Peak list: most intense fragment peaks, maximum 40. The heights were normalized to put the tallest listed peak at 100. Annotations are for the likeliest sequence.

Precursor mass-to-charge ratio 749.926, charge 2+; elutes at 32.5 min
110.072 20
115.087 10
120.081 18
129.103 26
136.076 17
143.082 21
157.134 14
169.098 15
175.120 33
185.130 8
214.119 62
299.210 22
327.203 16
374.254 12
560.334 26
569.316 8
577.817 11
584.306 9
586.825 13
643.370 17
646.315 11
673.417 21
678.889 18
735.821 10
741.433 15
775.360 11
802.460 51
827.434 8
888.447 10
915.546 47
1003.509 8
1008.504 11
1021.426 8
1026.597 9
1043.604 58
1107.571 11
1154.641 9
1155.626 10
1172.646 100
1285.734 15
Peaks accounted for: {"1172.646": "y9", "214.119": "b3", "1043.604": "y8", "802.460": "y6", "915.546": "y7", "175.120": "y1", "560.334": "y4", "299.210": "a4", "673.417": "y5", "143.082": "b2", "678.889": "y11++", "643.370": "y10++", "327.203": "b4", "1285.734": "y10", "157.134": "internal-AI-CO", "586.825": "y9++", "374.254": "y3", "577.817": "y9-H2O++", "115.087": "a2", "1155.626": "y9-NH3", "584.306": "b6", "1154.641": "y9-H2O", "185.130": "internal-AI"}
Proposed peptide: AAAIEQLEIWAKR
Confidence: firm
Modified residues: none
Molecular formula: C68H111N19O19
Monoisotopic mass: 1497.8304 Da
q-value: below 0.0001
Protein: Signal recognition particle receptor FtsY (ftsY, Q726P7)
Location: 321-333
Organism: Nitratidesulfovibrio vulgaris

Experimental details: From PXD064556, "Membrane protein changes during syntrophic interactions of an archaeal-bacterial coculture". The study's record names Nitratidesulfovibrio vulgaris str. Hildenborough and Methanococcus maripaludis S2. The study examines how membrane proteins change when the methanogenic archaeon Methanococcus maripaludis grows in syntrophic coculture with the bacterium Desulfovibrio vulgaris. Monocultures of each partner and cocultures were grown anaerobically in CCMA medium to stationary phase, in 5 biological replicates each, and analysed by label-free proteomics. The proteins had been digested by trypsin. Mass spectrometer: Orbitrap Exploris 480. Fragmentation method: HCD.